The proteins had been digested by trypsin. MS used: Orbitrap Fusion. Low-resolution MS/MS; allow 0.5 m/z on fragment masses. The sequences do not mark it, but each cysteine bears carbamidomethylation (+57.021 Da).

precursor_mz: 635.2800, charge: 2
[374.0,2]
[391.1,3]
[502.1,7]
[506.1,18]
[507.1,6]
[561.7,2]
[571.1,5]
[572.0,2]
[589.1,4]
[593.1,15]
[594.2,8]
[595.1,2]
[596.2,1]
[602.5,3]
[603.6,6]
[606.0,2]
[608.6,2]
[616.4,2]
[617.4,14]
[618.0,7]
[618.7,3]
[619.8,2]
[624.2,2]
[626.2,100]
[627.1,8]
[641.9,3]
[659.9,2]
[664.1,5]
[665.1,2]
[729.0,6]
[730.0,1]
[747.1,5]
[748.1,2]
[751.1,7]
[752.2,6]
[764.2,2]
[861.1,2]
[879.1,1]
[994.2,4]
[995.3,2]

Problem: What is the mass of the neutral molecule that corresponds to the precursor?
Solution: First m/z − 1.00728, then × 2: 1268.545 Da.

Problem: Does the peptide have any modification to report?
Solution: Yes, the peptide bears oxidation on M2.

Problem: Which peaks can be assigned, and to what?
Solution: 506.1 is y4, 593.1 is y5 +S, 664.1 is y6 +A, 751.1 is y7 +S, 994.2 is y9 +DQ, 571.1 is y10 2+ +M[Oxidation], 606.0 is b5, 764.2 is b7 +AS, 502.1 is b4-NH3, 589.1 is b5-NH3, 659.9 is b6-NH3, 747.1 is b7-NH3, 626.2 is p-H2O 2+, 507.1 is y4 M+1, 665.1 is y6 M+1, 748.1 is b7-NH3 M+1, 995.3 is y9 M+1

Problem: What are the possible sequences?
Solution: QM[Oxidation]DQSASPFSR (near certain, 99%)